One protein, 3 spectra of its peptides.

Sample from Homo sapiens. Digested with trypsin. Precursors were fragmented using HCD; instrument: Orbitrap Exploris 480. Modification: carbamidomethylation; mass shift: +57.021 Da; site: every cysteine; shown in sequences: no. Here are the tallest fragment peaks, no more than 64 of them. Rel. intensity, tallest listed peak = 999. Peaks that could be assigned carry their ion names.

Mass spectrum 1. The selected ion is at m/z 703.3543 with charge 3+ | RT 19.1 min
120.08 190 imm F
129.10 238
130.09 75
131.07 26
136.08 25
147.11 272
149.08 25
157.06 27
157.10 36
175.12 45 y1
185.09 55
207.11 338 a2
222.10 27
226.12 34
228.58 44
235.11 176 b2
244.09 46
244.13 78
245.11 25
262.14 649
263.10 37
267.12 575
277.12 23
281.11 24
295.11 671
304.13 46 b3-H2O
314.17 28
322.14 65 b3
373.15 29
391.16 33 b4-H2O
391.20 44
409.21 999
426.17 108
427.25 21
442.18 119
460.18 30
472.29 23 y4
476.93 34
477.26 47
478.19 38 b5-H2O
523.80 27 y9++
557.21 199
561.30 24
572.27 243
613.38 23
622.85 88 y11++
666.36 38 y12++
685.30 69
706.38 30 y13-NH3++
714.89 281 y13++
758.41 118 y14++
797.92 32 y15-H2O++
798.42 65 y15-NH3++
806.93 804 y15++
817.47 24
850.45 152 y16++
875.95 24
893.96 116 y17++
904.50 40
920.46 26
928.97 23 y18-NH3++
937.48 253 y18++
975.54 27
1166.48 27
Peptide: SFSSSPSPSPTPSPHRPSIR
Reliability: 0.99

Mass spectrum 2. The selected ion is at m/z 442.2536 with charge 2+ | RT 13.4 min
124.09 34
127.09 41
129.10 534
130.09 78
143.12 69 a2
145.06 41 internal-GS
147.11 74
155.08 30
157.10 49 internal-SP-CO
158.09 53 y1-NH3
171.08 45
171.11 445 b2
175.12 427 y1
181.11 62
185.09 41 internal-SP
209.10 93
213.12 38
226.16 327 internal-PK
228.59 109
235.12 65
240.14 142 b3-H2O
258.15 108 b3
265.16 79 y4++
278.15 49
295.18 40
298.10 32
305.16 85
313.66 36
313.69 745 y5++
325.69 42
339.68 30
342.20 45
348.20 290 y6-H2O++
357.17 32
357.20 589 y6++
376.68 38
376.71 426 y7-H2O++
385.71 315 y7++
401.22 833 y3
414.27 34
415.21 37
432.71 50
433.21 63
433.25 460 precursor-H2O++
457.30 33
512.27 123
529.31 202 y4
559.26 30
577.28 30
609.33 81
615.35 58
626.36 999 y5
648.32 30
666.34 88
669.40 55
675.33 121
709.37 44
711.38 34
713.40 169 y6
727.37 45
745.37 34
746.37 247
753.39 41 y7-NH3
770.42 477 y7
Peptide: LGSPKPER
Reliability: 0.99

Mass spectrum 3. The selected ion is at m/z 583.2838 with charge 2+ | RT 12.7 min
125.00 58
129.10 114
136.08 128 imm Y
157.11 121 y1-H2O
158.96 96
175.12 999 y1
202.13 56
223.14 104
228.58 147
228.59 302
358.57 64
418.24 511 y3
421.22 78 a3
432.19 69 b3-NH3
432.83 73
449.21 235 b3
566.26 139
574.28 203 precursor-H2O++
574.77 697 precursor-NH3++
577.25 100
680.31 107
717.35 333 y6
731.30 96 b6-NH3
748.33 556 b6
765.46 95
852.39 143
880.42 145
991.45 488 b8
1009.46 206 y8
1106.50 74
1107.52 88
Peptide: RYEPSDKDR
Reliability: 0.98

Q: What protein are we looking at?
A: Zinc finger CCCH domain-containing protein 18 (ZC3H18, Q86VM9).

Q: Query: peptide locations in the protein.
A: SFSSSPSPSPTPSPHRPSIR (601-620), RYEPSDKDR (832-840), LGSPKPER (866-873).

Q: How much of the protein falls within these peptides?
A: 37 of its 953 residues (4%).